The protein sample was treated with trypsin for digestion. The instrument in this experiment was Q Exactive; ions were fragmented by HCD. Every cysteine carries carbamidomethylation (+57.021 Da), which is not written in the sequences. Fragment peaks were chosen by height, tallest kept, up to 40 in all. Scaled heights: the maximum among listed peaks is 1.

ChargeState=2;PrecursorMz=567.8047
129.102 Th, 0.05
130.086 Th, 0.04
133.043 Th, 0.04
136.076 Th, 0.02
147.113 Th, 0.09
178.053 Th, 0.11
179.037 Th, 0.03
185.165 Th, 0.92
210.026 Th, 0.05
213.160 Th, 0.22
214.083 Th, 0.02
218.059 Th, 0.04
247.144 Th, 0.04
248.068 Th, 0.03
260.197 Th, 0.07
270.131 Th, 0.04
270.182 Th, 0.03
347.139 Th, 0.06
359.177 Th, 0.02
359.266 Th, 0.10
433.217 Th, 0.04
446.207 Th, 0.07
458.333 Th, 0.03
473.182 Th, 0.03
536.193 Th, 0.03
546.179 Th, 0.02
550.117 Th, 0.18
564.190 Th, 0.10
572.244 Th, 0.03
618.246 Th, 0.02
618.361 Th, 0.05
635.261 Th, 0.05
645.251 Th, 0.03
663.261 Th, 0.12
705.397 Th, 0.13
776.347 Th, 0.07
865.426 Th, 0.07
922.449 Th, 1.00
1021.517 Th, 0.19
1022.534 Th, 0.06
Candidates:
1) IVGCSCVVIK | confident, 99%
Mods: only the fixed ones
Precursor mass error: +1.0 ppm
Matched intensity: 77%
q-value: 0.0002
Neutral mass: 1133.595 Da
Peak identities:
129.102 Th, 0.05 = y1-H2O
130.086 Th, 0.04 = y1-NH3
133.043 Th, 0.04 = immonium C(cam)
136.076 Th, 0.02 = unknown
147.113 Th, 0.09 = y1
178.053 Th, 0.11 = unknown
179.037 Th, 0.03 = unknown
185.165 Th, 0.92 = a2
210.026 Th, 0.05 = unknown
213.160 Th, 0.22 = b2
214.083 Th, 0.02 = unknown
218.059 Th, 0.04 = int(GC)
247.144 Th, 0.04 = unknown
248.068 Th, 0.03 = int(CS)
260.197 Th, 0.07 = y2
270.131 Th, 0.04 = unknown
270.182 Th, 0.03 = b3
347.139 Th, 0.06 = int(SCV)
359.177 Th, 0.02 = int(CVV)
359.266 Th, 0.10 = y3
433.217 Th, 0.04 = y7++
446.207 Th, 0.07 = int(SCVV)
458.333 Th, 0.03 = y4
473.182 Th, 0.03 = unknown
536.193 Th, 0.03 = unknown
546.179 Th, 0.02 = unknown
550.117 Th, 0.18 = unknown
564.190 Th, 0.10 = unknown
572.244 Th, 0.03 = unknown
618.246 Th, 0.02 = unknown
618.361 Th, 0.05 = y5
635.261 Th, 0.05 = unknown
645.251 Th, 0.03 = unknown
663.261 Th, 0.12 = unknown
705.397 Th, 0.13 = y6
776.347 Th, 0.07 = b7
865.426 Th, 0.07 = y7
922.449 Th, 1.00 = y8
1021.517 Th, 0.19 = y9
1022.534 Th, 0.06 = unknown